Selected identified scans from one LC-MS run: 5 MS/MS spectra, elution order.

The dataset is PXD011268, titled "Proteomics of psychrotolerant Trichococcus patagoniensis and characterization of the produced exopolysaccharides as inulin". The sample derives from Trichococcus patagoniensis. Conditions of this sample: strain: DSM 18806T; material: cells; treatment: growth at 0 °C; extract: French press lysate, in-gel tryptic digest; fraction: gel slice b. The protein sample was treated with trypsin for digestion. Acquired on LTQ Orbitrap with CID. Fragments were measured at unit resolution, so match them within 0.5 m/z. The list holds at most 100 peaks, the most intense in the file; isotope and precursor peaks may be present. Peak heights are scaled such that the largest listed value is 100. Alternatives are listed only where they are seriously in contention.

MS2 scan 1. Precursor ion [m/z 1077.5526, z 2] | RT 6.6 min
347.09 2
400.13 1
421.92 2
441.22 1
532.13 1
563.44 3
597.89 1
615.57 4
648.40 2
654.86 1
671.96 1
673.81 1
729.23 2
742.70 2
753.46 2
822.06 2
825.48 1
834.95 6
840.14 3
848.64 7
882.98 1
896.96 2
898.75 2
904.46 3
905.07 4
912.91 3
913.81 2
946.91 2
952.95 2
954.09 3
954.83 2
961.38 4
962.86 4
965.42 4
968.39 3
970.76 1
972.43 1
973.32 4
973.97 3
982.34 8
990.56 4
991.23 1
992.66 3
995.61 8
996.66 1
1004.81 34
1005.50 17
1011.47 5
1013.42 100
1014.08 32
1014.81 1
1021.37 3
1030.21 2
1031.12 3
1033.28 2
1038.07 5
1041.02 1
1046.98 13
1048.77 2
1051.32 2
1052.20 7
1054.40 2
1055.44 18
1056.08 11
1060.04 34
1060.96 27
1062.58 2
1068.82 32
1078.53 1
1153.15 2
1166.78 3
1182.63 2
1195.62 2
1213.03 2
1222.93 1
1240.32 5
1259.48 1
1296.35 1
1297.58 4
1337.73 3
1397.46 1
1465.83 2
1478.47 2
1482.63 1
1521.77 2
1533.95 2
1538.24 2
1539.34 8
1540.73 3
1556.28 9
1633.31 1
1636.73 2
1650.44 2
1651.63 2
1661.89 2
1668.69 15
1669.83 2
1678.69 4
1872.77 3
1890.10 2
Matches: {"NTNRPAQATSQAGQNRPNTK": "very high"}
Mods: none; Calculated mass: 2153.0686 Da; Intensity explained: 35%; Protein: Translation initiation factor IF-2 (infB, A0A2T5IKA0); Residues whose order the peaks leave open: N1-N3, P5-A12, Q14-T19
Fragment ions:
1668.69: y(16)
912.91: y(17)++
1240.32: b(12)
1297.58: b(13)
1004.81: b(19)++
968.39: y(9)-NH3
1678.69: b(16)-NH3
1013.42: a(10)
1068.82: parent-H2O++
1669.83: y(16) iso1

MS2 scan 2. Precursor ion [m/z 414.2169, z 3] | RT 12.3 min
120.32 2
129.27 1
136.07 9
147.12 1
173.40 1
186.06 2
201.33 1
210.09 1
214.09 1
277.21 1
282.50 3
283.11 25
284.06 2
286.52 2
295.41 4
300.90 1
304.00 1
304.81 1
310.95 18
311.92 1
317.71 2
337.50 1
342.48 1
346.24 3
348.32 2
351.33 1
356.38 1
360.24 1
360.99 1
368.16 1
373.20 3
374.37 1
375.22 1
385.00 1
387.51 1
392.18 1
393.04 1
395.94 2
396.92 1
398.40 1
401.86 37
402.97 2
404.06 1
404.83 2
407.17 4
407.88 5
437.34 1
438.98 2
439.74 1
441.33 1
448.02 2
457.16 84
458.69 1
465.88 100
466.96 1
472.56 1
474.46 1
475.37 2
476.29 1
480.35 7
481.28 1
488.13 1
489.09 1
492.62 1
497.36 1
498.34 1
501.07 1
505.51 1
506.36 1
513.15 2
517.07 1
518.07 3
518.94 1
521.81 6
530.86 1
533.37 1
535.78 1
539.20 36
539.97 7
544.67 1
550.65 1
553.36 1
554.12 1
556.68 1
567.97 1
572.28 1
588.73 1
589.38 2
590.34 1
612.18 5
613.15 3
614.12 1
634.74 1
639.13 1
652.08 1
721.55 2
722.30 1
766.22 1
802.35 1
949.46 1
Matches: {"YFQGGVNEAKK": "very high"}
Mods: none; Calculated mass: 1239.6248 Da; Intensity explained: 53%; Protein: Inosine-5'-monophosphate dehydrogenase (guaB, A0A2T5IIF9); Residues whose order the peaks leave open: G5-V6, N7-E8, A9-K11
Fragment ions:
346.24: y(3)
589.38: y(5)
295.41: y(5)++
373.20: y(7)++
401.86: y(8)++
465.88: y(9)++
539.20: y(10)++
283.11: a(2)
310.95: b(2) or y(9)+++
136.07: Imm-Y
590.34: y(5) iso1

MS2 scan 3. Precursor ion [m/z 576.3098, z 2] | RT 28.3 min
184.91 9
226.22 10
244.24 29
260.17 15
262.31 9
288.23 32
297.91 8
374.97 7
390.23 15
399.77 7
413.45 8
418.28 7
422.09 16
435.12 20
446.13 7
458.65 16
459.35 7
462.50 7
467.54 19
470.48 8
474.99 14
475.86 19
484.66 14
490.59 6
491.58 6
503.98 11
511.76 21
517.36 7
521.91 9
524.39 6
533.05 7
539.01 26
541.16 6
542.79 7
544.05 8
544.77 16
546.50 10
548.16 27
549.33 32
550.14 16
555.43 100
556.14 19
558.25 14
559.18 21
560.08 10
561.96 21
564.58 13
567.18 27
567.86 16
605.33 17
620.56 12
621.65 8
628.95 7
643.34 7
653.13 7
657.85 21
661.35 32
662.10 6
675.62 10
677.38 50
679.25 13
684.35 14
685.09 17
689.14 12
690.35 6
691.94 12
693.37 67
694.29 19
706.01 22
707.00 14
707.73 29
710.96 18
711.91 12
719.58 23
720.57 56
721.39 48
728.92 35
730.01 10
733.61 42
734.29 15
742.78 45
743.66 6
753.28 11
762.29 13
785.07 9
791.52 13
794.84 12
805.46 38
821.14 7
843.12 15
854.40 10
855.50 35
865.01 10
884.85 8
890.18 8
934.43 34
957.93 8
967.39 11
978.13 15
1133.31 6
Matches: {"ALLFSETQSR": "high"}
Mods: none; Calculated mass: 1150.5982 Da; Intensity explained: 7%; Protein: Phosphoribosylformylglycinamidine synthase subunit PurL (purL, A0A2T5IIH5); Residues whose order the peaks leave open: A1-L2, F4-E6, S9-R10
Fragment ions:
262.31: y(2)
390.23: y(3)
854.40: y(7)
967.39: y(8)
661.35: b(6)
762.29: b(7)
643.34: b(6)-H2O
567.18: parent-H2O++

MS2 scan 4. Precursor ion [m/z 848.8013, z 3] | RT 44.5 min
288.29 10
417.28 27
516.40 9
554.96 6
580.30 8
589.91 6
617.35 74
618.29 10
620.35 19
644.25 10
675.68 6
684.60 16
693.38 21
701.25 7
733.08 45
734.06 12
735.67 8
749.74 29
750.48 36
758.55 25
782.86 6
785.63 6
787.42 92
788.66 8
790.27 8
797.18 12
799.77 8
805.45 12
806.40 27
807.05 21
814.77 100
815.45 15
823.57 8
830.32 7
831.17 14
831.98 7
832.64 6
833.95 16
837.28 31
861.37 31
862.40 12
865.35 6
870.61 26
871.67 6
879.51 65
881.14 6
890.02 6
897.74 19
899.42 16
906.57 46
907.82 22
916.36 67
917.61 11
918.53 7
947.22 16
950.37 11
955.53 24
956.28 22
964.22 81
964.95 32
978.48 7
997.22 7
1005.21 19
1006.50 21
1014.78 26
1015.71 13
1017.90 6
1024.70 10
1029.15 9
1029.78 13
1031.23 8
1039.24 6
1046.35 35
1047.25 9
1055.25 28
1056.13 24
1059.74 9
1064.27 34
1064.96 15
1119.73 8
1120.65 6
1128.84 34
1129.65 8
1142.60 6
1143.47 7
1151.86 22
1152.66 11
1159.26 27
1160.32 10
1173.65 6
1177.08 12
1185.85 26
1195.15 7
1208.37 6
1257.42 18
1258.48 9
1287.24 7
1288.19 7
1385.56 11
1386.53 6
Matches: {"KISQYIQGQIQNNLEGITVELR": "very high"}
Mods: none; Calculated mass: 2543.3708 Da; Intensity explained: 55%; Protein: Peptide/nickel transport system substrate-binding protein/oligopeptide transport system substrate-binding protein (C8U37_10839, A0A2T5IKX0); Residues whose order the peaks leave open: K1-I2, S3-I6, G8-Q9, G16-I17
Fragment ions:
288.29: y(2)
417.28: y(3)
516.40: y(4)
617.35: y(5)
787.42: y(7)
916.36: y(8)
1257.42: y(11)
1385.56: y(12)
693.38: y(12)++
906.57: y(16)++
1151.86: y(20)++
733.08: b(6)
861.37: b(7)
1046.35: b(9)
580.30: b(10)++
644.25: b(11)++
701.25: b(12)++
758.55: b(13)++
814.77: b(14)++
879.51: b(15)++
964.22: b(17)++
1014.78: b(18)++
1064.27: b(19)++
1128.84: b(20)++
1185.85: b(21)++
1142.60: b(10)-NH3
955.53: b(17)-H2O++
620.35: b(5) or y(11)-H2O++
618.29: y(5) iso1
734.06: b(6) iso1
862.40: b(7) iso1
1047.25: b(9) iso1
1258.48: y(11) iso1
1386.53: y(12) iso1

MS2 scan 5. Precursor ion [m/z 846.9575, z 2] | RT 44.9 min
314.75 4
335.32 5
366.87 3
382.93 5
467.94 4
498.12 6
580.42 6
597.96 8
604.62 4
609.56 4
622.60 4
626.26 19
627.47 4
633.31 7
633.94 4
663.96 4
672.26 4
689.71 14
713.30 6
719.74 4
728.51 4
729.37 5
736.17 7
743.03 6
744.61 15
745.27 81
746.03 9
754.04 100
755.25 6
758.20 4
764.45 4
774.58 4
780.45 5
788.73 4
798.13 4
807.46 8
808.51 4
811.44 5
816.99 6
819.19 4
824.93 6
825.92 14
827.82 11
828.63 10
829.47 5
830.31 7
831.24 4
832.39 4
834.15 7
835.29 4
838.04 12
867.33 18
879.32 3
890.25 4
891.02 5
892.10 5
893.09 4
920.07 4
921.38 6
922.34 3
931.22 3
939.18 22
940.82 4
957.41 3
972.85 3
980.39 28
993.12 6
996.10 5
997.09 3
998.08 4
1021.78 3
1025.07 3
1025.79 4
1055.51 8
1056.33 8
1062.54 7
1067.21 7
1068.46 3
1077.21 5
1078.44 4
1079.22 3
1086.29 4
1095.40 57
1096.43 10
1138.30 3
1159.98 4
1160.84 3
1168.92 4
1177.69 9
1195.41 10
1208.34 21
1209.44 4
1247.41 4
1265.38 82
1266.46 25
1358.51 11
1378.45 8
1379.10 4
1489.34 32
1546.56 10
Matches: {"ADQIGIDLLKQYMGK": "very high"}
Mods: none; Calculated mass: 1691.8916 Da; Intensity explained: 61%; Protein: Formate acetyltransferase (C8U37_10827, A0A2T5IKY9); Residues whose order the peaks leave open: A1-Q3
Fragment ions:
498.12: y(4)
626.26: y(5)
754.04: y(6)
867.33: y(7)
980.39: y(8)
1095.40: y(9)
1208.34: y(10)
1265.38: y(11)
1378.45: y(12)
689.71: y(12)++
314.75: b(3)
597.96: b(6)
713.30: b(7)
939.18: b(9)
1195.41: b(11)
1358.51: b(12)
1489.34: b(13)
745.27: b(13)++
1546.56: b(14)
1247.41: y(11)-H2O
467.94: b(5)-NH3
921.38: b(9)-H2O
838.04: parent-H2O++
1096.43: y(9) iso1
1209.44: y(10) iso1
1266.46: y(11) iso1